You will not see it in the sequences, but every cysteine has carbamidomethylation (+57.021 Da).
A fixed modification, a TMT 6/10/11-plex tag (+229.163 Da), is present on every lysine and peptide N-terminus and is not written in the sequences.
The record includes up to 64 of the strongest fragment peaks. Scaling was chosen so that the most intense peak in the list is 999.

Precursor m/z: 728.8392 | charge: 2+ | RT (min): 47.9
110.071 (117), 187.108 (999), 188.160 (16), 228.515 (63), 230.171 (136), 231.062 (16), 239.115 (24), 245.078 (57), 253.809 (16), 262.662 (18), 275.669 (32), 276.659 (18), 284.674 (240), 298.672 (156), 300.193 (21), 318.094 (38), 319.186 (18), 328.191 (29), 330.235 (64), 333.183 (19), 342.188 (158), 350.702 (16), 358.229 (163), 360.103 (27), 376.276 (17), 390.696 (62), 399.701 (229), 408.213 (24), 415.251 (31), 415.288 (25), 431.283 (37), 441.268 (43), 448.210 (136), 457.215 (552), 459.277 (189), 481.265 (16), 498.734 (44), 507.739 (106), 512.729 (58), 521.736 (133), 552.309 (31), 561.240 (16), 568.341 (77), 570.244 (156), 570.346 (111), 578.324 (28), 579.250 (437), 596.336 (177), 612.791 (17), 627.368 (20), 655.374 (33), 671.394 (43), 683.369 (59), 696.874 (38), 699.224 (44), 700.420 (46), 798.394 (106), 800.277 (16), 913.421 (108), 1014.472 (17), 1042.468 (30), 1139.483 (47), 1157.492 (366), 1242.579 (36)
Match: QTHSDDEDLPA [high]
Mods: only the fixed ones
Theoretical neutral mass: 1455.6681 Da
Precursor error: -2.9 ppm
Species: Saccharomyces cerevisiae
Measured neutral mass: 1455.664 Da
Ion assignments: {"y2": 187.108, "b6++": 457.215, "b8++": 579.250, "b8": 1157.492, "b5++": 399.701, "b2": 459.277, "b3": 596.336, "b1": 358.229, "b8-H2O++": 570.244, "cleaved tag": 230.171, "b6-H2O++": 448.210, "b7++": 521.736, "Imm-H": 110.071, "b6": 913.421, "b5": 798.394, "a3": 568.341, "a1": 330.235, "b5-H2O++": 390.696, "b4": 683.369, "b7-H2O++": 512.729, "int(DE)": 245.078, "b8-H2O": 1139.483, "b2-H2O": 441.268, "int(SDD)": 318.094, "a2": 431.283, "a4": 655.374, "b7": 1042.468, "b3-H2O": 578.324, "int(DDE)": 360.103, "int(TH)": 239.115, "y3": 300.193, "a7": 1014.472, "int(DD)": 231.062}

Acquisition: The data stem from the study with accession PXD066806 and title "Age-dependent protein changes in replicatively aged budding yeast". Sample source (organism): Saccharomyces cerevisiae. Conditions of this sample: strain: BY4743 (diploid); material: isolated nuclei. Proteolytic enzyme: trypsin. Spectra were acquired on Q Exactive.